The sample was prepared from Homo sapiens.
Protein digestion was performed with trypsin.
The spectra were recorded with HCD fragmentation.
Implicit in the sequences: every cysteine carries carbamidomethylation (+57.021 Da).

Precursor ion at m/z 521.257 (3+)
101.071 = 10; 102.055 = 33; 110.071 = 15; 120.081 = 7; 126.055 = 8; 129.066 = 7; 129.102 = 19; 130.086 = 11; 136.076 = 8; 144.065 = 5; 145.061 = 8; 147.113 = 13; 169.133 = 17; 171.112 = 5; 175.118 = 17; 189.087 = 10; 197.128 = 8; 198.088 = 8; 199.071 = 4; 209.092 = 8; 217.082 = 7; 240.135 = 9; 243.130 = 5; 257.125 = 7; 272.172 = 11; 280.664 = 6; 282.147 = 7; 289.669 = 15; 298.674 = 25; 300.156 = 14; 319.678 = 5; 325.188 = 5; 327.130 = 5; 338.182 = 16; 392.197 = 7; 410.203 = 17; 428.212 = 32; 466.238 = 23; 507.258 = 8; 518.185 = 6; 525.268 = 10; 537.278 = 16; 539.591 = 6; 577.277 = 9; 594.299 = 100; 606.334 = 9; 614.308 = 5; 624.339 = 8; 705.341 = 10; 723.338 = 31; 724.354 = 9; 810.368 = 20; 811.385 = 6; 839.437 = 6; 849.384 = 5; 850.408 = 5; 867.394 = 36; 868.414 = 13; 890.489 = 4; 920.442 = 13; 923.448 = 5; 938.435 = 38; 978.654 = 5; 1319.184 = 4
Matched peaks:
| m/z | ion |
|---|---|
| 175.118 | y1 +R |
| 338.182 | y2 +Y |
| 466.238 | y3 +Q |
| 537.278 | y4 +A |
| 594.299 | y5 +G |
| 723.338 | y6 +E |
| 810.368 | y7 +S |
| 867.394 | y8 +G |
| 938.435 | y9 +A |
| 300.156 | b2 +[Acetyl]-EK |
| 428.212 | b3 +Q |
| 525.268 | b4 +P |
| 624.339 | b5 +V |
| 839.437 | b8 +AGS |
| 577.277 | y5-NH3 |
| 705.341 | y6-H2O |
| 849.384 | y8-H2O |
| 282.147 | b2-H2O |
| 410.203 | b3-H2O |
| 507.258 | b4-H2O |
| 606.334 | b5-H2O |
| 144.065 | a1 |
| 129.066 | int. AG |
| 145.061 | int. GS |
| 169.133 | int. PV-CO |
| 171.112 | int. VA |
| 189.087 | int. SE-CO |
| 197.128 | int. PV |
| 199.071 | int. SE-H2O |
| 217.082 | int. SE |
| 257.125 | int. GAQ |
| 325.188 | int. QPV |
| 101.071 | Q immonium |
| 102.055 | E immonium |
| 136.076 | Y immonium |
Best candidate: [Acetyl]-EKQPVAGSEGAQYR (prob. 99%)
Modifications: acetylation on the N-terminus
Backbone bonds with an ion: 12 of 13
Protein match: Testin (TES, Q9UGI8)
Protein's organism: Homo sapiens
Measured neutral mass: 1560.749 Da
Order taken from the database: E1-K2